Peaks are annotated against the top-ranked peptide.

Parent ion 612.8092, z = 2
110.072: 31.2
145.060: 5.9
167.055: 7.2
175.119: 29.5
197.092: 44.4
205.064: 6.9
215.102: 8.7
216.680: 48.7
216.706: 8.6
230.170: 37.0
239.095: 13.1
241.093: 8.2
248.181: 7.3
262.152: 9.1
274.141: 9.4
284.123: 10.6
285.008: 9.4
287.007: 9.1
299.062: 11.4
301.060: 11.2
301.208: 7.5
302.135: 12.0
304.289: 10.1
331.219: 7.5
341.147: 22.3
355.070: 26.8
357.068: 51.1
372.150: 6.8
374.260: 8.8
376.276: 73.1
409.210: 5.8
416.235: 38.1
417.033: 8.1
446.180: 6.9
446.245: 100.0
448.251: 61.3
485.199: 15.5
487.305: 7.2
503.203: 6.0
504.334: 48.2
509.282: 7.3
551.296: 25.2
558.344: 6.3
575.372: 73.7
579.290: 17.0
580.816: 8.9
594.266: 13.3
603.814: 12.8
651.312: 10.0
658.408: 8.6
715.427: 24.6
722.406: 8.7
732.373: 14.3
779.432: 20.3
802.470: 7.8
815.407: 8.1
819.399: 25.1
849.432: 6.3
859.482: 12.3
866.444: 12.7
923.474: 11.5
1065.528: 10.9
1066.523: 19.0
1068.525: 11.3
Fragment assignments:
575.372 y3
376.276 y1
504.334 y2
197.092 b2-H2O
230.170 intact tag
715.427 y5-CH4SO
341.147 b4-H2O
779.432 y5
485.199 b6-H2O
866.444 y6
859.482 y7-CH4SO
302.135 b3
923.474 y7
284.123 b3-H2O
274.141 a3
215.102 b2
722.406 y4
658.408 y4-CH4SO
487.305 y2-NH3
446.180 b5
849.432 y6-NH3
558.344 y3-NH3
503.203 b6
Rank 1: (ac)-TASGSGM(ox)AQK(tmt) - 99%
Modified residues: acetylation on the N-terminus, oxidation on M7 and a TMT 6/10/11-plex tag on K10
Elemental formula: C46[13C]4H86N13[15N]O19S
Explained intensity: 40%
Bond coverage: 8 of 9
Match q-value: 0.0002
Neutral mass: 1223.604 Da

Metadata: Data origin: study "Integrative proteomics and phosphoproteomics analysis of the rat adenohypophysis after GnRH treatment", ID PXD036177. Sample source (organism): Rattus norvegicus. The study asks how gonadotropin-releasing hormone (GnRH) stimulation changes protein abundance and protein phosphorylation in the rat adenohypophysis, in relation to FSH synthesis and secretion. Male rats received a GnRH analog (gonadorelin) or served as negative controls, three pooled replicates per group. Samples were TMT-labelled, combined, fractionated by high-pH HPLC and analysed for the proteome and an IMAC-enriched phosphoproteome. Recorded for this sample: material: adenohypophysis; multiplexed conditions: negative control and GnRH (gonadorelin) treated. Enzyme: trypsin. Peptides were fragmented with HCD and the spectra were recorded on Q Exactive HF.